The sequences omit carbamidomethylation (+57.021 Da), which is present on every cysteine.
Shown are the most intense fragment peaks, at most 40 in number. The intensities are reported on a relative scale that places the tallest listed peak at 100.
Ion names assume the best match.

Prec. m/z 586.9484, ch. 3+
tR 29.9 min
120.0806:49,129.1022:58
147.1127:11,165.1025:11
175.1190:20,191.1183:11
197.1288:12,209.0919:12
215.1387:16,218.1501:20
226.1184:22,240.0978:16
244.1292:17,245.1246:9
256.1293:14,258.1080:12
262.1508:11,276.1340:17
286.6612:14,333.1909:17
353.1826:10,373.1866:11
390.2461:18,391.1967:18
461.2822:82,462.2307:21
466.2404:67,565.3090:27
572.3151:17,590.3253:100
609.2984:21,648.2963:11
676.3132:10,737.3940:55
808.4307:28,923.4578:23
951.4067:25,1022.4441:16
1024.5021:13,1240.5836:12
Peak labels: 147.1127 (y1); 390.2461 (y3); 461.2822 (y4); 590.3253 (y5); 737.3940 (y6); 808.4307 (y7); 923.4578 (y8); 462.2307 (y8 2+); 1024.5021 (y9); 1240.5836 (y11); 244.1292 (b2); 391.1967 (b3); 648.2963 (b5); 951.4067 (b8); 1022.4441 (b9); 129.1022 (y1-H2O); 572.3151 (y5-H2O); 286.6612 (y5-H2O 2+); 676.3132 (y12-NH3 2+); 226.1184 (b2-H2O); 373.1866 (b3-H2O); 240.0978 (internal QE-H2O); 258.1080 (internal QE); 276.1340 (internal FQ); 120.0806 (Imm-F)
Peptide candidates:
#1 DKFQESTDAFEASRK	0.99
Precursor error: +0.8 ppm
Bonds covered: 12 of 14
Source protein: Structural maintenance of chromosomes protein 1B (SMC1B, Q8NDV3)
Protein positions: 1032-1046
Organism: Homo sapiens
Precursor neutral mass: 1757.823 Da
Residues whose order the peaks leave open: D1-K2, S13-R14

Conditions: Sample species: Homo sapiens. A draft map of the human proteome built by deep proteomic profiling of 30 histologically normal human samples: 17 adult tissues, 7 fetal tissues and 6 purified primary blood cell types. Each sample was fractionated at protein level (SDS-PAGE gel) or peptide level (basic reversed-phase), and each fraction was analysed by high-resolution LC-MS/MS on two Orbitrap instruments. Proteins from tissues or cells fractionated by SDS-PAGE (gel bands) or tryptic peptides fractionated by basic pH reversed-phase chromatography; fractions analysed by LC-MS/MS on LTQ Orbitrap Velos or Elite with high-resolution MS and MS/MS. The sample: clinical group: histologically normal; time: fetal; material: ovary; extract: basic reversed-phase peptide fractionation; method: basic reversed-phase fractionation, LTQ Orbitrap Elite; fraction: 19. The protein sample was treated with trypsin for digestion. Tandem mass spectra were obtained by HCD.